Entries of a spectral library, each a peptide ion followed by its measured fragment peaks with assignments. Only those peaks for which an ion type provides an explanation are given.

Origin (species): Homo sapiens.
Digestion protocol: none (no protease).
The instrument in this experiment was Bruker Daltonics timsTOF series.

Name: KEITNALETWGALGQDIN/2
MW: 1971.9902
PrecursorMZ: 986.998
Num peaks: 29
301.110 4 internal-GQD
414.193 9 internal-LGQD
489.226 7 y4
529.225 3 y5-17
546.245 8 y5
586.325 4 b5
640.337 4 b6-17
657.348 14 b6
659.331 22 y6
712.356 3 y7-18
730.372 5 y7
770.436 30 b7
787.388 33 y8
806.919 5 b15^2
899.477 22 b8
956.459 5 y9-17
973.477 15 y9
1000.528 19 b9
1074.513 19 y10
1168.595 2 b10-18
1186.594 19 b10
1203.558 7 y11
1314.670 16 b12
1427.757 22 b13
1709.848 5 b16-18
1727.850 32 b16
1812.945 3 a17
1840.928 13 b17
1972.991 100 precursor
Est. probability: 99%

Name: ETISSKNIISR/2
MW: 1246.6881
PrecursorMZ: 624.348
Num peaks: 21
262.147 1 y2
326.165 3 b3-18
375.230 3 y3
413.198 2 b4-18
431.209 1 b4
488.311 5 y4
602.357 14 y5
730.449 10 y6
742.371 1 b7-18
760.378 2 b7
799.472 1 y7-18
817.484 18 y7
855.450 1 b8-18
873.464 2 b8
886.489 4 y8-18
904.515 49 y8
1000.578 1 y9-17
1017.600 25 y9
1100.632 2 y10-18
1118.653 10 y10
1247.688 100 precursor
Est. probability: 99%